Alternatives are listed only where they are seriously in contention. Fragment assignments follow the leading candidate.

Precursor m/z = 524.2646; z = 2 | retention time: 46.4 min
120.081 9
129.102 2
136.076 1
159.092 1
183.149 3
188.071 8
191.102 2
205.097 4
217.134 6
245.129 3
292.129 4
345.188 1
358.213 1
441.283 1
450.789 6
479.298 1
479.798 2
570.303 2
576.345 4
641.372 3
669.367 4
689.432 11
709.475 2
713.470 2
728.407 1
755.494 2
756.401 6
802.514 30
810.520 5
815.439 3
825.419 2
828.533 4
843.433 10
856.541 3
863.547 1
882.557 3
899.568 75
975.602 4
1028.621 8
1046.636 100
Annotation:
* 205.097 = y1+ +W
* 292.129 = y2+ +S
* 345.188 = b3+ +STR
* 570.303 = b5+ +PQ
* 669.367 = b6+ +V
* 756.401 = b7+ +S
* 843.433 = b8+ +S
* 825.419 = b8-H2O+
* 641.372 = a6+
* 728.407 = a7+
* 815.439 = a8+
* 159.092 = W immonium
Rank 1: STRPQVSSW
Assignment confidence: strong
Mods: none
Elemental formula: C45H70N14O15
Calculated monoisotopic mass: 1046.5145 Da
Share of listed intensity explained: 12%
Bonds covered: 5 of 8
Species: Homo sapiens
Neutral mass: 1046.515 Da
Order taken from the database: S1-R3, P4-Q5
Likely interfering peptide: FPLIRKTTA (2+, m/z 523.82): y2+ 191.102, b2+ 245.129, b3+ 358.213, y5+ 576.345, y6+ 689.432, b6+ 755.494, y7+ 802.514, b7+ 856.541, y8+ 899.568

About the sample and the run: The specimen is from Homo sapiens. Experimental condition: material: primary tumor tissue (colon); clinical group: colorectal adenocarcinoma; extract: HLA class I peptides (W6/32 immunoprecipitation). Protease treatment was omitted before the peptides were measured. Spectrometer: Orbitrap Ascend.